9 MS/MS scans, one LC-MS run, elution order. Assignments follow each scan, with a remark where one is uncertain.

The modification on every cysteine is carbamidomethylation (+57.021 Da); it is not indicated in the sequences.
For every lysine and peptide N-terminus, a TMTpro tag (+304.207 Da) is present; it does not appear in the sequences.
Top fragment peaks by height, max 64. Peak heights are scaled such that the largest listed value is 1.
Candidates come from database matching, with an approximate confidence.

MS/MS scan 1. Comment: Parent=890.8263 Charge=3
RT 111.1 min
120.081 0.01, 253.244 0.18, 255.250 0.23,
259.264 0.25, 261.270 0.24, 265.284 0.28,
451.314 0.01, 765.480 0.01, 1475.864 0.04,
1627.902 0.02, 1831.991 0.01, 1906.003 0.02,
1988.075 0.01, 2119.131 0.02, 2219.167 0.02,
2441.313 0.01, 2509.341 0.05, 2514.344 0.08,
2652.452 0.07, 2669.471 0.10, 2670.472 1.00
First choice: FVMGVNQDKYDNSLK (90%)
PTMs: only the fixed ones; Mass error: -3.7 ppm; Intensity explained: 42%; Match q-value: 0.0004; Neutral mass: 2669.457 Da; Cleavage: one end was not made by the enzyme
Peak annotations: 2670.472 [precursor]; 1475.864 [y7]; 1906.003 [b11]; 2219.167 [y14]; 1627.902 [b9]; 451.314 [y1]; 765.480 [y4]; 120.081 [immonium F]

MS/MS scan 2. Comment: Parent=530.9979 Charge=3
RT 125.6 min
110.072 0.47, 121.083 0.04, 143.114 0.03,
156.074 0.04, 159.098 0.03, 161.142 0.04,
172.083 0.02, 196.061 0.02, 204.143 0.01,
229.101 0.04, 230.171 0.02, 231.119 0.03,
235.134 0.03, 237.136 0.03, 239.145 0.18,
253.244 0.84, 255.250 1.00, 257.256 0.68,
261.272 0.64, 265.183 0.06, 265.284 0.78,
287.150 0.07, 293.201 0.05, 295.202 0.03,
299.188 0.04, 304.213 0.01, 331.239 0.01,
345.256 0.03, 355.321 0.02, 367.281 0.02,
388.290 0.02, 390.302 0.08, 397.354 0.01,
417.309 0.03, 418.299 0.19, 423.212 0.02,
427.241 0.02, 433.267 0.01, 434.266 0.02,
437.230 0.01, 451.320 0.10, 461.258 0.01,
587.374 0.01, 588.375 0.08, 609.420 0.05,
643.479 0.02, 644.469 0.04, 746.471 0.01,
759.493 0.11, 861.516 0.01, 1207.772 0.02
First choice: ILIDPFHK (55%); alternatively something unlisted (45%)
Neutral mass: 1589.972 Da
Peak annotations: 110.072 [immonium H]; 418.299 [b1]; 759.493 [b4]; 451.320 [y1]; 390.302 [a1]; 588.375 [y2]; 644.469 [b3]

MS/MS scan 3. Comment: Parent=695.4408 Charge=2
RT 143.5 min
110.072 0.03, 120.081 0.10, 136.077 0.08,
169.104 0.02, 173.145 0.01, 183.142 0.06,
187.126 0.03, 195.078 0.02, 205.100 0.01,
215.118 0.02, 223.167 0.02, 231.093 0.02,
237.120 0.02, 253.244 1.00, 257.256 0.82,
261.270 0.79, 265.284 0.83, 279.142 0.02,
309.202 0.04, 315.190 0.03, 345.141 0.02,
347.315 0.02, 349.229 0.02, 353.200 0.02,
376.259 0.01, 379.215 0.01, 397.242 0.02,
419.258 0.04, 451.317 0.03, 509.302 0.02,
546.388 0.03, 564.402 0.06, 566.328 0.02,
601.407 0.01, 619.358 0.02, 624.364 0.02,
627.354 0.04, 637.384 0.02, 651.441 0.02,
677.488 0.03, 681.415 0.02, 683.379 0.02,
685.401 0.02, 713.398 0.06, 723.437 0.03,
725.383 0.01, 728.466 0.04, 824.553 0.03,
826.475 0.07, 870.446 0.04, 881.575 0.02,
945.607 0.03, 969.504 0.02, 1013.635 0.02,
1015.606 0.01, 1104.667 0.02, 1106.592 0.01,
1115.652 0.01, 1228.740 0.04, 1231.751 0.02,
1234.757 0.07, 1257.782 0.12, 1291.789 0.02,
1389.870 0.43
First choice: GFGFIKL (25%); alternatively something unlisted (75%)
Neutral mass: 1388.867 Da
Peak annotations: 1389.870 [precursor]; 120.081 [immonium F]; 826.475 [b5]; 713.398 [b4]; 564.402 [y2]; 677.488 [y3]; 824.553 [y4]; 546.388 [y2-18]; 566.328 [b3]; 685.401 [a4]; 881.575 [y5]; 509.302 [b2]

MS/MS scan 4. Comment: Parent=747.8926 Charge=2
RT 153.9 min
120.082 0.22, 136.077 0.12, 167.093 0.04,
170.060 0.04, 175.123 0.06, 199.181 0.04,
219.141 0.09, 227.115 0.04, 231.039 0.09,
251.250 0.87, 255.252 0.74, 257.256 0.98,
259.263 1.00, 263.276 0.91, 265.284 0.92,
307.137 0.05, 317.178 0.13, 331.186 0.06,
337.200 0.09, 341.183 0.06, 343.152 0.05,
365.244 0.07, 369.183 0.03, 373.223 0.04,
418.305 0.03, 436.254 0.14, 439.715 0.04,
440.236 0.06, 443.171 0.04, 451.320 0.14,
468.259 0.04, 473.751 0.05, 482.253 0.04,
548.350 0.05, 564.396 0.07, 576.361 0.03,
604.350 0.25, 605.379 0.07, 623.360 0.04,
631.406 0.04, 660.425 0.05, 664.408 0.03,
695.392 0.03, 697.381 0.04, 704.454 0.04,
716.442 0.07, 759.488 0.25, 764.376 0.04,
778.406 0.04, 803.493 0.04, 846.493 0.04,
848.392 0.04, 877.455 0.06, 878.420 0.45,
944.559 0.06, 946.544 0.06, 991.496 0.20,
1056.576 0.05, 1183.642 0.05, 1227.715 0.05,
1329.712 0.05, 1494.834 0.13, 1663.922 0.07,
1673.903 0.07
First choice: MPACNIMLLGA (60%); alternatively something unlisted (40%)
Neutral mass: 1493.771 Da
Peak annotations: 878.420 [b5]; 604.350 [b3]; 991.496 [b6]; 436.254 [b1]; 764.376 [b4]; 576.361 [a3]

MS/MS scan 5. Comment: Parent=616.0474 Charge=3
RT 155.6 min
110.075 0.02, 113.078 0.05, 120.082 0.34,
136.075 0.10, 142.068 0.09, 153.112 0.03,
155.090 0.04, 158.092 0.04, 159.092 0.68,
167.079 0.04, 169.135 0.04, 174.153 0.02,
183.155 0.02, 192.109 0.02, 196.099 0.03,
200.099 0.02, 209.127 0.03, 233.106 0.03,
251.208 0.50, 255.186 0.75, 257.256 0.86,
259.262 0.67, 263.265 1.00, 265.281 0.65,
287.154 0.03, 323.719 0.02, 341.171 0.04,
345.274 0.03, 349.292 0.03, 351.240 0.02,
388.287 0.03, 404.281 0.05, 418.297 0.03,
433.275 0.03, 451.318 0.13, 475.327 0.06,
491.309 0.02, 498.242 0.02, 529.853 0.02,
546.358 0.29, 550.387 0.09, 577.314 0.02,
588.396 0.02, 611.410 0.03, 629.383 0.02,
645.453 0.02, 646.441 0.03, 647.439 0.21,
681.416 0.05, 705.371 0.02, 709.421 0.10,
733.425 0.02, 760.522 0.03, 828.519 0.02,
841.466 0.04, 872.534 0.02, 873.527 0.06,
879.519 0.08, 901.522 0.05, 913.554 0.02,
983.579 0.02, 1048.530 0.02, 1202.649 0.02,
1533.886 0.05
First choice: VAAAPWWLPVK (85%); alternatively something unlisted (15%)
PTMs: only the fixed ones; Mass error: +2.3 ppm; Intensity explained: 19%; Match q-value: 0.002; Neutral mass: 1845.120 Da; Cleavage: one end was not made by the enzyme
Peak annotations: 159.092 [immonium W]; 546.358 [b3]; 647.439 [y3]; 451.318 [y1]; 550.387 [y2]; 404.281 [b1]; 760.522 [y4]

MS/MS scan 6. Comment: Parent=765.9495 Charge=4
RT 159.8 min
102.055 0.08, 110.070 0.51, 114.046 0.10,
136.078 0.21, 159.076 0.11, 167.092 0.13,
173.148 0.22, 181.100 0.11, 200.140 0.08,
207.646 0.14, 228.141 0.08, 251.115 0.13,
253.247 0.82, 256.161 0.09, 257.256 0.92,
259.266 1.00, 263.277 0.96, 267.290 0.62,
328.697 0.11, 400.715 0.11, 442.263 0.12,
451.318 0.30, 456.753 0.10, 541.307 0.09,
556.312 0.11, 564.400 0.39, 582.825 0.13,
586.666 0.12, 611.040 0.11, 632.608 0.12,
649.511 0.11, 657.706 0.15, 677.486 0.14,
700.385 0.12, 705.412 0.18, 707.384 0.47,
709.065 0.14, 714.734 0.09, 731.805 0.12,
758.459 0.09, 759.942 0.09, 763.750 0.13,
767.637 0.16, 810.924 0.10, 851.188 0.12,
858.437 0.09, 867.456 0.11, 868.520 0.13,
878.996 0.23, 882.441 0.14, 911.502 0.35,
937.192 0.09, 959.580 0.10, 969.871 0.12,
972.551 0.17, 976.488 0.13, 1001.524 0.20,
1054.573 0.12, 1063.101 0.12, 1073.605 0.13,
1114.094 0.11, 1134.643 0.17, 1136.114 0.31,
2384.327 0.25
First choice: HNQNILGTILHPNGNITELLLK (90%)
PTMs: only the fixed ones; Mass error: -1.7 ppm; Intensity explained: 23%; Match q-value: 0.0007; Neutral mass: 3059.769 Da; Cleavage: one end was not made by the enzyme
Peak annotations: 110.070 [immonium H]; 564.400 [y2]; 911.502 [b5]; 1136.114 [b18^2]; 451.318 [y1]; 2384.327 [b19]; 878.996 [b13^2]; 677.486 [y3]; 582.825 [b8-18^2]; 556.312 [b2]; 541.307 [b7^2]; 714.734 [b17^3]; 758.459 [y11^2]; 102.055 [immonium E]

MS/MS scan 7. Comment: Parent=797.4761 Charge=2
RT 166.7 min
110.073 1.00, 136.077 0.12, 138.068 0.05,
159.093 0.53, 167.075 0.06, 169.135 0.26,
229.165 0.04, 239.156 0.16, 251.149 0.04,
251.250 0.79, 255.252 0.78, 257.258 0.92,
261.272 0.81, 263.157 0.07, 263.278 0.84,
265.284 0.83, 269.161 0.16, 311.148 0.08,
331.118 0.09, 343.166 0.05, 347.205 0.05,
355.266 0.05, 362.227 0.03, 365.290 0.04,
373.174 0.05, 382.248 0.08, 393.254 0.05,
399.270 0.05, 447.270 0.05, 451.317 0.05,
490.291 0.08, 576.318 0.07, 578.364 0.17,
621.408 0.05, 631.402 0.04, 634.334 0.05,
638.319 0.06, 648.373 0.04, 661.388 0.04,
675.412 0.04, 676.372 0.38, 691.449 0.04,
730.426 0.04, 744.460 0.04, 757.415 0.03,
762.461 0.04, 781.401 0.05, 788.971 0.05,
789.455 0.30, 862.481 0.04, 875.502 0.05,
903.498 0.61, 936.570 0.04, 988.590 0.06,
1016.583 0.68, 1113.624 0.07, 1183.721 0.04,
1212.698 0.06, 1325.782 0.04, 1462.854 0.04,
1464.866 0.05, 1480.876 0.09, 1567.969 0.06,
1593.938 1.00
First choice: GQWINLPVLHL (99%)
PTMs: only the fixed ones; Mass error: +0.8 ppm; Intensity explained: 43%; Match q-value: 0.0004; Protein match: Aladin (Aaas, G3HV48); Taxon: Cricetulus griseus; Neutral mass: 1592.938 Da; Cleavage: one end was not made by the enzyme
Peak annotations: 1593.938 [precursor]; 110.073 [immonium H]; 1016.583 [b6]; 903.498 [b5]; 159.093 [immonium W]; 676.372 [b3]; 789.455 [b4]; 578.364 [y5]; 269.161 [y2]; 382.248 [y3]; 490.291 [b2]; 1113.624 [b7]; 988.590 [a6]; 1212.698 [b8]; 447.270 [PVLH internal]; 788.971 [precursor-17^2]; 875.502 [a5]; 1462.854 [b10]; 691.449 [y6]; 648.373 [a3]; 1325.782 [b9]; 251.149 [y2-18]

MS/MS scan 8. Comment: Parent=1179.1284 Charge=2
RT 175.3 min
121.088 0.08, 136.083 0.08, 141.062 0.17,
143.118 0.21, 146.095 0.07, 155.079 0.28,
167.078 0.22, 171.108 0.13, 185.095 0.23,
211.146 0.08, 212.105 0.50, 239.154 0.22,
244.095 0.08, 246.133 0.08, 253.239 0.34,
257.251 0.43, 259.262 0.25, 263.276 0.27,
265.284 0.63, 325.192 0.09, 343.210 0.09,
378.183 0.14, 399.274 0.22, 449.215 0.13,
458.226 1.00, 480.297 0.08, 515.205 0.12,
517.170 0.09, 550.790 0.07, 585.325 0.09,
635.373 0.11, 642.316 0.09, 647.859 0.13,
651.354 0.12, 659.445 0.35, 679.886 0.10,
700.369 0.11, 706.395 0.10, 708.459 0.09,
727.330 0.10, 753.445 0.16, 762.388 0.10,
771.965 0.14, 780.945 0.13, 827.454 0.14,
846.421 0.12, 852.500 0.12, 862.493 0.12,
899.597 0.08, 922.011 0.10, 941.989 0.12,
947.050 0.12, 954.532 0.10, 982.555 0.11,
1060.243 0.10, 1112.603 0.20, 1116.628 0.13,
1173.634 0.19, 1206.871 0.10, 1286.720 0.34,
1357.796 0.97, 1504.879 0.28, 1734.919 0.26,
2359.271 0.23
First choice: ALGLPSSGEGLAFFTFPNID (55%); alternatively something unlisted (45%)
Neutral mass: 2356.242 Da
Peak annotations: 458.226 [y4]; 659.445 [b4]; 1286.720 [b11]; 1734.919 [b15-18]; 1173.634 [b10]; 1116.628 [b9]

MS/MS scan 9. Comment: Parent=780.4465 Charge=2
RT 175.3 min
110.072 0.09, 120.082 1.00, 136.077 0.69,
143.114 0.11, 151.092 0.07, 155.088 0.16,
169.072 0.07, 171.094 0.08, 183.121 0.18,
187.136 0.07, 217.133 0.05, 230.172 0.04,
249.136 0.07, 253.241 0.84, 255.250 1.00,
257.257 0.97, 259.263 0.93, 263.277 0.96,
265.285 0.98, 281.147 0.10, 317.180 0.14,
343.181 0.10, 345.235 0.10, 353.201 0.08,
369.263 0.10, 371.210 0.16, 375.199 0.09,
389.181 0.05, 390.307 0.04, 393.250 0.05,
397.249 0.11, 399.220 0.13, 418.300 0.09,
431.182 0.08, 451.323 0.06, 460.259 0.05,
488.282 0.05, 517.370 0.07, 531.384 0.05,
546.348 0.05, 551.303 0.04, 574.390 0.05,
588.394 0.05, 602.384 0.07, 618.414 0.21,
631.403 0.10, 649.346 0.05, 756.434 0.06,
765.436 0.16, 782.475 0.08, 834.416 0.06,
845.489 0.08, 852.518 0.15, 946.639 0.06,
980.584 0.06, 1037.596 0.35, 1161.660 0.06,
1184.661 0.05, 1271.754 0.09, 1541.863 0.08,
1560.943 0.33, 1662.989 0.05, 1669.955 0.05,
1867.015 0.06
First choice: IISYAQGFMLL (75%); alternatively something unlisted (25%)
Neutral mass: 1558.878 Da
Peak annotations: 120.082 [immonium F]; 136.077 [immonium Y]; 1037.596 [b7]; 618.414 [b3]; 852.518 [b5]; 418.300 [b1]; 980.584 [b6]; 1184.661 [b8]; 531.384 [b2]; 390.307 [a1]

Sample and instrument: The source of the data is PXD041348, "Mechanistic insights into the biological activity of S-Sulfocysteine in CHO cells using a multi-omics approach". Origin (species): Cricetulus griseus. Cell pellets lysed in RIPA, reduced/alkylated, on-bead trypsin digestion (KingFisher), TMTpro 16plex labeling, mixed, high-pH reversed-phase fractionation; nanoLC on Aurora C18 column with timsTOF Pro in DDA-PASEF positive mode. Experimental condition: run type: fraction series; strain: CHO-K1 GS; material: cells; extract: tryptic peptides, high pH reversed-phase fraction; fraction: fraction 4. Digestion of the proteins employed trypsin. Run on timsTOF Pro.